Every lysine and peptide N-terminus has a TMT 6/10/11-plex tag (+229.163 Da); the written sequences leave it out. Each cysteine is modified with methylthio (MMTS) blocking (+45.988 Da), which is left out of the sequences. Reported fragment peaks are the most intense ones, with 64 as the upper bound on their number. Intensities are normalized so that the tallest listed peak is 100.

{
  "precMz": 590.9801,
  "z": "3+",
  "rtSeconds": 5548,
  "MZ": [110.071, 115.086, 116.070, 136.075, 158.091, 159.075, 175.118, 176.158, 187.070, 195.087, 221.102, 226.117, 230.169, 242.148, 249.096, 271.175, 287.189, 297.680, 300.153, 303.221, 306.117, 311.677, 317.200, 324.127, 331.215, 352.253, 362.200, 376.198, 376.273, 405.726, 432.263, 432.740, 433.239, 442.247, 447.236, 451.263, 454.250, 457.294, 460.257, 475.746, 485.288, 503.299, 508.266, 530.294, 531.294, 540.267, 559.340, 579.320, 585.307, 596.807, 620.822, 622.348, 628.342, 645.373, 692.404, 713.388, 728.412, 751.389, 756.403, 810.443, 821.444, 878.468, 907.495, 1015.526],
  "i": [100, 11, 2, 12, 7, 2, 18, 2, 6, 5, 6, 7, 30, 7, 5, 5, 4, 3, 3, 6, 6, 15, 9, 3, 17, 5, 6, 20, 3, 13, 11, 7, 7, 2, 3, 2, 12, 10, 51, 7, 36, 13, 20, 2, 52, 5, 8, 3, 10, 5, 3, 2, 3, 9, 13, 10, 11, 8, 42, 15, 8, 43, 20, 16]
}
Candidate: TEAPQHGELQYLR - almost certain
Chemical formula: C75[13C]4H124N21[15N]O24 | Monoisotopic mass: 1769.9263 Da | Precursor error: -4.4 ppm | Backbone bonds with an ion: 11 of 12 | Species: Rattus norvegicus | Precursor neutral mass: 1769.918 Da | Order not shown by the fragments: Y11-L12
Fragment annotation:
175.118: y1
451.263: y3
579.320: y4
692.404: y5
821.444: y6
878.468: y7
1015.526: y8
508.266: y8^2
620.822: y10^2
331.215: b1
460.257: b2
531.294: b3
628.342: b4
756.403: b5
447.236: b6^2
475.746: b7^2
540.267: b8^2
596.807: b9^2
158.091: y1-17
271.175: y2-17
442.247: b2-18
303.221: a1
432.263: a2
503.299: a3
728.412: a5
585.307: precursor-17^3
159.075: internal GE-28
187.070: internal GE
195.087: internal HG
226.117: internal PQ
242.148: internal LQ
300.153: internal GEL
306.117: internal HGE-18
324.127: internal HGE
110.071: H immonium
136.075: Y immonium
230.169: cleaved tag

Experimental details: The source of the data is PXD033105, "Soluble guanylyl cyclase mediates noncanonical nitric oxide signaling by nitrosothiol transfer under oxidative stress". Organisms in this study: Mus musculus and Rattus norvegicus. Protease used: trypsin. Note that the instrument was Q Exactive HF.